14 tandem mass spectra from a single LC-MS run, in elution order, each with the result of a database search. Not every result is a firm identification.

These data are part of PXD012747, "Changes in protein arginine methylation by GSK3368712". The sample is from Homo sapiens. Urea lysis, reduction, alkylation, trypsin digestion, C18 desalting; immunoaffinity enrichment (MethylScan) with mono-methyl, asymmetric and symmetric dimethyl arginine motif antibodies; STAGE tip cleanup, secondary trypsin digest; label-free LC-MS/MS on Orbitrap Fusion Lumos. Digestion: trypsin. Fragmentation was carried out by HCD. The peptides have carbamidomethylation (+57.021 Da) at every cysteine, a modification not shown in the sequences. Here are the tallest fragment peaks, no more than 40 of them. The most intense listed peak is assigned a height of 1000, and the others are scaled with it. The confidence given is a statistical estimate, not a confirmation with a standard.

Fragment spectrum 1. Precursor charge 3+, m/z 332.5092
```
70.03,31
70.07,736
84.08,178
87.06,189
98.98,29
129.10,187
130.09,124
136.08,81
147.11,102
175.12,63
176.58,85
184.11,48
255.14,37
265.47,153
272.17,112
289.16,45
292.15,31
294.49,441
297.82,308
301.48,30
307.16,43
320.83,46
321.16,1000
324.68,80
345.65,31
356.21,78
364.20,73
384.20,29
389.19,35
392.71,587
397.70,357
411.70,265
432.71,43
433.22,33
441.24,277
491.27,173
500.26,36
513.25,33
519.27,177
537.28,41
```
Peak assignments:
y1 +R	175.12
y2 +P	272.17
y5 +GGN	500.26
y7++ +GR[+14.0157]	364.20
y8++ +G	392.71
y9++ +P	441.24
y9+++	294.49
y2-NH3	255.14
y8-NH3++	384.20
a1	87.06
a2	184.11
immonium P	70.07
Best hit: NPGGR[+14.0157]GGNPR
Est. probability: 95%
Precursor error: +0.1 ppm; Share of listed intensity explained: 41%; Precursor neutral mass: 994.506 Da; Order taken from the database: G4-R5, G6-N8

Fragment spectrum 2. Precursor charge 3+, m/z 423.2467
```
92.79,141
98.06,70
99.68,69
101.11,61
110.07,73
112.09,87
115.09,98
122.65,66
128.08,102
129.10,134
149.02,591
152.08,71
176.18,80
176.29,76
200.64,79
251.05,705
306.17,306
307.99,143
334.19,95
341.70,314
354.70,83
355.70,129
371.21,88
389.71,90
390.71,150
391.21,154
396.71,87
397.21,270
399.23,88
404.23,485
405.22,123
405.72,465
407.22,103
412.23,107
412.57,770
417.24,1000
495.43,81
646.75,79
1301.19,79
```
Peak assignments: none
Best hit: unassigned
Precursor neutral mass: 1266.718 Da

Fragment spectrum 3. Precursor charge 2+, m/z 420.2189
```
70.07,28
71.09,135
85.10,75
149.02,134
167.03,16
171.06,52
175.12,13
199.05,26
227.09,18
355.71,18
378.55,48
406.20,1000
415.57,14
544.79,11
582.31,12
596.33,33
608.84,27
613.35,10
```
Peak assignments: none
Best hit: unassigned
Precursor neutral mass: 838.423 Da

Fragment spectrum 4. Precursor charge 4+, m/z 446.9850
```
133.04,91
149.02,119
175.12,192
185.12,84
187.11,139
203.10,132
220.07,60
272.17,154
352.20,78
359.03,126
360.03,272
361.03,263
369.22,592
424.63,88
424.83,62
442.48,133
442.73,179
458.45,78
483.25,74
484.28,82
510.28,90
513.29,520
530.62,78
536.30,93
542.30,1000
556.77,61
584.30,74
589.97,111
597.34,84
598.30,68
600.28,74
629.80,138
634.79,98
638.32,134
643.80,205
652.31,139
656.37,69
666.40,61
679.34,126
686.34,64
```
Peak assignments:
y1 +R	175.12
y2 +P	272.17
y3 +P	369.22
y3++	185.12
y6 +SSL	656.37
y12++	597.34
y14+++ +SR[+14.0157]	484.28
y15+++ +S	513.29
y16+++ +S	542.30
b13++	652.31
y3-NH3	352.20
b12-NH3++	600.28
b13-NH3++	643.80
a1	133.04
a2	220.07
parent-H2O++++	442.48
parent-NH3++++	442.73
Best hit: CSSSR[+14.0157]GGRPGLSSLPPR
Est. probability: 85%
Other possibilities: CSSSRGGR[+14.0157]PGLSSLPPR (10%)
Positional isomers that this scan does not fully resolve.
Precursor error: -0.1 ppm; Share of listed intensity explained: 59%; Precursor neutral mass: 1783.911 Da; Order taken from the database: S4-R5, G6-L11

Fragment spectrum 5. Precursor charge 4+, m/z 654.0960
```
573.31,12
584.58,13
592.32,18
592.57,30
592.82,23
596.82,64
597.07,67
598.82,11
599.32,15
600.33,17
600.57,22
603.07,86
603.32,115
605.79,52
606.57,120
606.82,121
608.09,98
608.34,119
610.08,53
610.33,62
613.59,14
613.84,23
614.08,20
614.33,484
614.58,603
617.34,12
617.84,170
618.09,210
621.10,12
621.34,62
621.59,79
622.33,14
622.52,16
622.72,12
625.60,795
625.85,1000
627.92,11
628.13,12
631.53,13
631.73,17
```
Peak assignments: none
Best hit: no peptide assigned
Precursor neutral mass: 2612.355 Da

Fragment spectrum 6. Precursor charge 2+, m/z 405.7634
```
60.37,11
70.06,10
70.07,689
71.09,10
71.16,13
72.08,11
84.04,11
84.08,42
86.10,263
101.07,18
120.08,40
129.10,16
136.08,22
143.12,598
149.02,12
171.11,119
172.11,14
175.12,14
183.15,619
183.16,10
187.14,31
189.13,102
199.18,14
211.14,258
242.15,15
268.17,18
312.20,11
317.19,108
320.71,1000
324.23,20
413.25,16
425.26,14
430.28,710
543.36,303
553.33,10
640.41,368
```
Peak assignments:
y1 +R[+14.0157]	189.13
y2 +Q	317.19
y3 +I	430.28
y4 +I	543.36
y5 +P	640.41
y5++	320.71
b2 +GL	171.11
b3 +P	268.17
y1-NH3	172.11
y3-NH3	413.25
y5-NH3++	312.20
a2	143.12
internal-LP-CO	183.15
internal-LP	211.14
internal-IQ	242.15
internal-LPI	324.23
immonium P	70.07
immonium Q-NH3	84.04
immonium L/I	86.10
immonium Q	101.07
Best hit: GLPIIQR[+14.0157]
Est. probability: 85%
Other possibilities: something unlisted (15%)
Precursor error: -0.1 ppm; Share of listed intensity explained: 95%; Precursor neutral mass: 809.512 Da; Order taken from the database: G1-L2

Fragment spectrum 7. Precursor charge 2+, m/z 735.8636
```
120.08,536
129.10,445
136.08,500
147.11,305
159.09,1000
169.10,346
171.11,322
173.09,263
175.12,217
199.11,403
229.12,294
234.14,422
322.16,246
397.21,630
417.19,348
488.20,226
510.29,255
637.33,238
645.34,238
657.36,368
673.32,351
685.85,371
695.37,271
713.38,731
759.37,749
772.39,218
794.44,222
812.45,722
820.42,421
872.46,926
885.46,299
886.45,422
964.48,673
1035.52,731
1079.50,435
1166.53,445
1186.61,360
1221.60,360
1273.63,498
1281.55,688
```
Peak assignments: none
Best hit: no confident match
Precursor neutral mass: 1469.713 Da

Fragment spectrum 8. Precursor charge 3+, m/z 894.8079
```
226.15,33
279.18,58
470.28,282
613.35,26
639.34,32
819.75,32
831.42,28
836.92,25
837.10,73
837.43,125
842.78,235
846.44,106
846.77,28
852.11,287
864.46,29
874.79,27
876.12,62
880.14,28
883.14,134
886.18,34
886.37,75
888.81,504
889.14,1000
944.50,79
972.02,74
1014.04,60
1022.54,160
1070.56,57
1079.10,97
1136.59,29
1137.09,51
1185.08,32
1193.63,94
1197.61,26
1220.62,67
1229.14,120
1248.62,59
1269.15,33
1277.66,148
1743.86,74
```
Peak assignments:
y6	613.35
y9++ +LGR	470.28
y16++	864.46
y18++ +SQ	972.02
y19++ +T	1022.54
y20++ +I	1079.10
y21++ +D	1136.59
y22++ +N	1193.63
y23++ +A	1229.14
y24++ +P	1277.66
y24+++	852.11
b2 +KP	226.15
b6	639.34
b11	1197.61
b16	1743.86
y19-NH3++	1014.04
y20-NH3++	1070.56
y22-NH3++	1185.08
y23-NH3++	1220.62
y24-NH3++	1269.15
b3-H2O	279.18
parent-H2O+++	888.81
parent-NH3+++	889.14
y21++ isotope	1137.09
Best hit: KPANDITSQLEINFGDLGRPGR[+14.0157]GGR
Est. probability: 75%
Other possibilities: KPANDITSQLEINFGDLGRPGRGGR[+14.0157] (5%); KPANDITSQLEINFGDLGR[+14.0157]PGRGGR (5%)
Positional isomers that this scan does not fully resolve.
Precursor neutral mass: 2681.402 Da

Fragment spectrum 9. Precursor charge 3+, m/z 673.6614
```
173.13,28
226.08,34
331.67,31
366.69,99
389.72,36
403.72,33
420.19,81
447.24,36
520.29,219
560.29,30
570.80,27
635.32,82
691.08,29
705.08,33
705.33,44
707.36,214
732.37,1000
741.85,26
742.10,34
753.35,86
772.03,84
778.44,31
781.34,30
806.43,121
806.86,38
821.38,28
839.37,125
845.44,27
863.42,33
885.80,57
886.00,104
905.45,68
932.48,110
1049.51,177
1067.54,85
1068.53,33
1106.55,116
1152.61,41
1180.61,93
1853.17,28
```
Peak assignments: none
Best hit: no confident match
Precursor neutral mass: 2017.962 Da

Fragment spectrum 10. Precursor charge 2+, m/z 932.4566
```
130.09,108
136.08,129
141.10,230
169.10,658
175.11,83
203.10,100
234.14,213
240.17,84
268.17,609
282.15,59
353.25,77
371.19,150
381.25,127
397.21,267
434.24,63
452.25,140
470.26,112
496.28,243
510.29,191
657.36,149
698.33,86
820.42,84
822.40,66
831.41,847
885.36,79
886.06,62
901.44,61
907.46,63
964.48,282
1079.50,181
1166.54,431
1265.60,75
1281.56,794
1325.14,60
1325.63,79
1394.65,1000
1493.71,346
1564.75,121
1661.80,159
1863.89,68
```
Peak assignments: none
Best hit: no confident match
Precursor neutral mass: 1862.899 Da

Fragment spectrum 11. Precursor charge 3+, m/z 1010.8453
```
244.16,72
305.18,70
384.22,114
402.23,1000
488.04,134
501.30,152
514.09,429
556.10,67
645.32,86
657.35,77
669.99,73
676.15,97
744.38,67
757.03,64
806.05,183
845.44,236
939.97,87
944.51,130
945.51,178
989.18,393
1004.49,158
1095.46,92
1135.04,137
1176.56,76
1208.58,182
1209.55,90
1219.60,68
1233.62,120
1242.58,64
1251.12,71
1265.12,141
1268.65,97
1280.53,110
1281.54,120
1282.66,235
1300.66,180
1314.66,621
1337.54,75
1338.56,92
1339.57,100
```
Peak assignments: none
Best hit: no confident match
Precursor neutral mass: 3029.514 Da

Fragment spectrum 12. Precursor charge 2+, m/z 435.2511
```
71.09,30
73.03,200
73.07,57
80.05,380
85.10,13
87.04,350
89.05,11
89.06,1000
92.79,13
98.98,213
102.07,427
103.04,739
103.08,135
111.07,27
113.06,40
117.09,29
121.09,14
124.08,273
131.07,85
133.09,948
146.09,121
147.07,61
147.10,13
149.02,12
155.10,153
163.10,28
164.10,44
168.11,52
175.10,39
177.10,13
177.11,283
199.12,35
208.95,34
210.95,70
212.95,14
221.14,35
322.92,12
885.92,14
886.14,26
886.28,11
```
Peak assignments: none
Best hit: no reliable match
Precursor neutral mass: 868.488 Da

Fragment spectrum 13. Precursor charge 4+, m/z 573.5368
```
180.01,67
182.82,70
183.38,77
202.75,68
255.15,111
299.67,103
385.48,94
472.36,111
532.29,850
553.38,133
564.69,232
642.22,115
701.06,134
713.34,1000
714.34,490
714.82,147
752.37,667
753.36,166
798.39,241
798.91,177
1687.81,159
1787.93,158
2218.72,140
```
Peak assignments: none
Best hit: unassigned
Precursor neutral mass: 2290.118 Da

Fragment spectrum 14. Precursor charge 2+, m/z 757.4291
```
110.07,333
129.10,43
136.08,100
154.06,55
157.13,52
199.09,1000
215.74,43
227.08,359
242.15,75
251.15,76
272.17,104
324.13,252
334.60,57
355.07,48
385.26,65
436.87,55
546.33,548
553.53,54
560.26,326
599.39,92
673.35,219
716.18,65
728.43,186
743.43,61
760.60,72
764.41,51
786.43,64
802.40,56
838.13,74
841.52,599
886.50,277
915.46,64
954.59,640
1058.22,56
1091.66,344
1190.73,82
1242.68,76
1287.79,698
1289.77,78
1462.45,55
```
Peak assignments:
y2 +PR	272.17
y4 +QC	560.26
y5 +I	673.35
y6 +L	786.43
b7	728.43
b8 +L	841.52
b9 +I	954.59
b11 +QC	1242.68
Best hit: K[+14.0157]IGTNLSLIQCPR
Est. probability: 50%
Other possibilities: something unlisted (50%)
Precursor neutral mass: 1512.844 Da